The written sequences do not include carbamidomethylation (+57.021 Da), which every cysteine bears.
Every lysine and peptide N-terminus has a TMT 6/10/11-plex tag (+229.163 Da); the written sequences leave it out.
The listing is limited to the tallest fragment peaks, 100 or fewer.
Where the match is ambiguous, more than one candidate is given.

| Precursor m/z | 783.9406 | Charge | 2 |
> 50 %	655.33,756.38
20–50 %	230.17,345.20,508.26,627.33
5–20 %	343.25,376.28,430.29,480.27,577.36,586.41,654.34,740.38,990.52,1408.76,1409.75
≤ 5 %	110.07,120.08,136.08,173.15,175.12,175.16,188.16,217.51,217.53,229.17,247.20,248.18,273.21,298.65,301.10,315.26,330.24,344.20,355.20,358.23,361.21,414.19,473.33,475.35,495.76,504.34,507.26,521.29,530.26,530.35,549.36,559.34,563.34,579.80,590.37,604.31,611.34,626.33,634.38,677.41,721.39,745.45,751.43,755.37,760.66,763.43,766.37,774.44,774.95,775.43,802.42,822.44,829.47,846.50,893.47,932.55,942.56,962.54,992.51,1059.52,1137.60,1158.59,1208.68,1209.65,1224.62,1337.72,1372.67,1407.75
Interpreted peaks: 376.28: y1 | 504.34: y2 | 721.39: y4 | 822.44: y5 | 893.47: y6 | 990.52: y7 | 495.76: y7 2+ | 1137.60: y8 | 1224.62: y9 | 343.25: b1 | 430.29: b2 | 577.36: b3 | 745.45: b5 | 846.50: b6 | 604.31: y9-NH3 2+ | 559.34: b3-H2O | 315.26: a1 | 549.36: a3 | 774.95: prec-H2O 2+ | 775.43: prec-NH3 2+ | 120.08: imm. F | 230.17: whole tag
Candidate: ISFPATGCQK
Estimated confidence: good, 90%
Modifications: only the fixed ones
Formula: C64[13C]8H117N15[15N]2O19S
Monoisotopic mass: 1565.8641 Da
Intensity explained: 20%
Bonds covered: 8 of 9
Observed mass: 1565.867 Da

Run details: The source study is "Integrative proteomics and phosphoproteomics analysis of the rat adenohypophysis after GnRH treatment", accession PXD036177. organism=Rattus norvegicus. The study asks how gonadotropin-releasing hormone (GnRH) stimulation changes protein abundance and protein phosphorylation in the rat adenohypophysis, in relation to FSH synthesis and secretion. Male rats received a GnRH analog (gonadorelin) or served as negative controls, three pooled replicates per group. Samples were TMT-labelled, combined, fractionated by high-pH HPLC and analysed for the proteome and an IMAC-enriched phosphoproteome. Conditions of this sample: material: adenohypophysis; multiplexed conditions: negative control and GnRH (gonadorelin) treated. Peptides were produced with trypsin as the protease. For these measurements the instrument was Q Exactive HF and fragmentation was done by HCD.